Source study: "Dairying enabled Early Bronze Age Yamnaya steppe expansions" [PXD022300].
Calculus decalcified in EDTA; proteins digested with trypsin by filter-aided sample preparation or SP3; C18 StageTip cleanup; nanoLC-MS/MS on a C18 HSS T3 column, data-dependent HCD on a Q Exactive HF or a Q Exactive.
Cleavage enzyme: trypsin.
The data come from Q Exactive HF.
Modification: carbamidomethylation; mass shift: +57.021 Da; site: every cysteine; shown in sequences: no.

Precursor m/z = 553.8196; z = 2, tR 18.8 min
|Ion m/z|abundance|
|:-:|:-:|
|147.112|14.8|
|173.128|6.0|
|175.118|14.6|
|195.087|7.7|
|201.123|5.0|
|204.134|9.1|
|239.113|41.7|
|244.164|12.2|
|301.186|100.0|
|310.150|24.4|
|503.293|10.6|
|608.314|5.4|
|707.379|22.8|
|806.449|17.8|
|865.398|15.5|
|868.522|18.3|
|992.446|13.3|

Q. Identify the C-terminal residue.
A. K, lysine.

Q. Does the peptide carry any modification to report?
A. Modifications to report: none.

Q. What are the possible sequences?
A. THAIGQVVPGK
Reliability: near certain, 99%

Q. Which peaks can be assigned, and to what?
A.
147.112 → y(1)
204.134 → y(2)
239.113 → b(2)
301.186 → y(3)
310.150 → b(3)
503.293 → y(10)^2+
608.314 → b(6)
707.379 → b(7)
806.449 → b(8)
868.522 → y(9)

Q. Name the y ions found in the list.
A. y1, y2, y3, y9 and y10.

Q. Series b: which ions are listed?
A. b2, b3, b6, b7 and b8.

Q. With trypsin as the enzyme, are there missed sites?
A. Missed cleavages: none.